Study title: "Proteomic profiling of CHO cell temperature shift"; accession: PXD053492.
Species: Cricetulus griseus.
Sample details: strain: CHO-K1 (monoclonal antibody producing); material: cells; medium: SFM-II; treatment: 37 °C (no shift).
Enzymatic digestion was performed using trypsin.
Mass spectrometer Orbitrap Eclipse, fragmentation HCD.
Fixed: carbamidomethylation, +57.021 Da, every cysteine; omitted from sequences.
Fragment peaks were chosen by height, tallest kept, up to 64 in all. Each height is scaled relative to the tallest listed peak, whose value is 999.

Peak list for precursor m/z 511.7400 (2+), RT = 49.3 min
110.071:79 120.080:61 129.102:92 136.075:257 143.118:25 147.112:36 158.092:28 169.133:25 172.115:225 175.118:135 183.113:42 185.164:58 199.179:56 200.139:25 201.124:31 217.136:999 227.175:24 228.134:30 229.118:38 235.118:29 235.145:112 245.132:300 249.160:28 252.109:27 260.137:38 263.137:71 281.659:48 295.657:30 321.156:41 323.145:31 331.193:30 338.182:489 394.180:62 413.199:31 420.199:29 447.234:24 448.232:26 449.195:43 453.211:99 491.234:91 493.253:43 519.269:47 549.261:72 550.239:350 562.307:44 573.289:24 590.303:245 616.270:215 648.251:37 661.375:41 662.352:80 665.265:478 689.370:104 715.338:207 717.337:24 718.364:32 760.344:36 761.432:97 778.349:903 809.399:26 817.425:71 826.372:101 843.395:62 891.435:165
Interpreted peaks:
y1	175.118
y3	449.195
y4	550.239
y5	665.265
y6	778.349
y7	891.435
b2	245.132
y1-NH3	158.092
y6-H2O	760.344
a2	217.136
int. LL-CO	199.179
int. LD-CO	201.124
int. LL	227.175
int. LD	229.118
Possible sequences:
* MLLDTCNR - confident
Modified residues: only the fixed ones | Monoisotopic mass: 1021.4685 Da | Error: -3.0 ppm | Matched intensity: 48% | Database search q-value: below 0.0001 | Taxon: Cricetulus griseus | Order not fixed by the main ion series: C6-N7
Likely interfering peptide: VPHNAAVQVYDYR, charge 3, m/z 511.26; its peaks: y2 338.182, b4 448.232, y3 453.211, b5 519.269, b6 590.303, y4 616.270, b7 689.370, y5 715.338, b8 817.425, y6 843.395